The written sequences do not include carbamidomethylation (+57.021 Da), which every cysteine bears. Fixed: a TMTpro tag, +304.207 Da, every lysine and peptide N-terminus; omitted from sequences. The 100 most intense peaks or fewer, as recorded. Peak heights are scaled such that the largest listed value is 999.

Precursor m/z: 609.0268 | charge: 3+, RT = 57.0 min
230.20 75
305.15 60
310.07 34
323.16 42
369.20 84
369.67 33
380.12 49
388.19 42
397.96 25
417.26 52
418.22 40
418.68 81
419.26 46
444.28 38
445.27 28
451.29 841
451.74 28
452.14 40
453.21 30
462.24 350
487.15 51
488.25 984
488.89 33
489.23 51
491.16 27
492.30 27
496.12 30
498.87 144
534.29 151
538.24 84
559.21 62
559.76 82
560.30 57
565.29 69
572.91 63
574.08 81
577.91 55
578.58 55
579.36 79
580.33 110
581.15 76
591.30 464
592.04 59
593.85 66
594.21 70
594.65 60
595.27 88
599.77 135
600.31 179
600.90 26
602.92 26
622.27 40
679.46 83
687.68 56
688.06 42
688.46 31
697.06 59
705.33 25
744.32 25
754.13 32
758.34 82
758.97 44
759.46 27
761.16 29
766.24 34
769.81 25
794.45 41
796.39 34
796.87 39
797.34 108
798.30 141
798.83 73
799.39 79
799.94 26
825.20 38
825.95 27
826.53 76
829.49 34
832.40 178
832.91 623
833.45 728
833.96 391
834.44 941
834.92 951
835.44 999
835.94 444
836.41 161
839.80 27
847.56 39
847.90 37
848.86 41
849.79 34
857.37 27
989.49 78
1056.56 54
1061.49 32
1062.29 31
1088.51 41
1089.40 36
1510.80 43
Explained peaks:
| m/z | ion |
|---|---|
| 451.29 | y1 |
| 758.34 | y3 |
| 829.49 | y4 |
| 989.49 | y5 |
| 1088.51 | y6 |
| 369.20 | b1²⁺ |
| 418.68 | b2²⁺ |
| 498.87 | b3²⁺ |
| 534.29 | b4²⁺ |
| 688.06 | b6²⁺ |
| 1089.40 | y6 iso1 |
Candidates, best first:
  KVCAFCK, probability 90%
Mods: only the fixed ones; Theoretical neutral mass: 1824.0572 Da; Bond coverage: 5 of 6; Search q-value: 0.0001; Organism: Streptomyces formicae; Residues the ladder does not order: F5-C6

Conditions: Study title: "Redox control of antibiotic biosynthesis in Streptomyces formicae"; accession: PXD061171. Origin (species): Streptomyces formicae. Sample details: material: whole-cell biomass; medium: SFM agar; time: 5 days growth. Proteins were subjected to digestion with trypsin. The instrument was Orbitrap Eclipse, and the fragmentation method was CID. Fragments were measured at unit resolution, so match them within 0.5 m/z.